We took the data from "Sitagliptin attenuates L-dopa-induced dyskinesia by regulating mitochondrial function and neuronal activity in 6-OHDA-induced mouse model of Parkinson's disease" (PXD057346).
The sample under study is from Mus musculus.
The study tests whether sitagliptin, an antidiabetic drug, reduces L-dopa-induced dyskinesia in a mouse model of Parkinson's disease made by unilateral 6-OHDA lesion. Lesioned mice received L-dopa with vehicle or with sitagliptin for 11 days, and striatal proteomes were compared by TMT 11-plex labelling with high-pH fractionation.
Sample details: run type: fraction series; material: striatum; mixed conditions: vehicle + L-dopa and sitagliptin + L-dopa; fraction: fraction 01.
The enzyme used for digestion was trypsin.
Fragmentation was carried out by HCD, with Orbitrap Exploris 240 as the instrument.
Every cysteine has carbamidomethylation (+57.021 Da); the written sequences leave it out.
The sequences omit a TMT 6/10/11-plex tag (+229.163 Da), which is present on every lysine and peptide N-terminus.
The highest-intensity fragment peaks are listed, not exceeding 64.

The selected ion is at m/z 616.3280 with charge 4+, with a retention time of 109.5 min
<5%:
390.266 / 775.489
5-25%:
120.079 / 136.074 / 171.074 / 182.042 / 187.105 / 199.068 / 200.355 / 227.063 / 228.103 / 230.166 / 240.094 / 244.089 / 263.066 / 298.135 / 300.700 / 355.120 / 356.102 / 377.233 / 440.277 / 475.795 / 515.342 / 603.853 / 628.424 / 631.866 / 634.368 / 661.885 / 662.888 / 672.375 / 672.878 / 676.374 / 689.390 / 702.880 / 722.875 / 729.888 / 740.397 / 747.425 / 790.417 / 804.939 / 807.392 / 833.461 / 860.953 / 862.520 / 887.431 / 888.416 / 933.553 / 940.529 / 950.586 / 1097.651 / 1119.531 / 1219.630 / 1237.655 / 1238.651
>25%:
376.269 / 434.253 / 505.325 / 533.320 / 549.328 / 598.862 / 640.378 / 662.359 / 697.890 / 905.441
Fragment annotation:
b3 533.320
y10-64^2 697.890
b4 662.359
b6 905.441
y7^2 549.328
y8^2 598.862
y9-64^2 640.378
b2 434.253
a3 505.325
y1 376.269
tag ion 230.166
imm F 120.079
y6^2 475.795
b8 1119.531
a4 634.368
b5 790.417
y2-17 515.342
internal-QD 244.089
b1 377.233
y6-17 933.553
y7 1097.651
y5-17 862.520
y3-17 628.424
y10^2 729.888
b6-17 888.416
y5^2 440.277
b6-18 887.431
y6 950.586
internal-DM[+15.9949] 263.066
y9^2 M+1 672.878
y9^2 672.375
y4-17 775.489
Best hit: FGVEQDVDM[+15.9949]VFASFIRK (prob. 99%)
Calculated mass: 2461.3081 Da; Precursor error: -10.2 ppm; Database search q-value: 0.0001; Source protein: Pyruvate kinase PKM (Pkm, P52480); Protein positions: 231-247; Order not fixed by the main ion series: S13-R16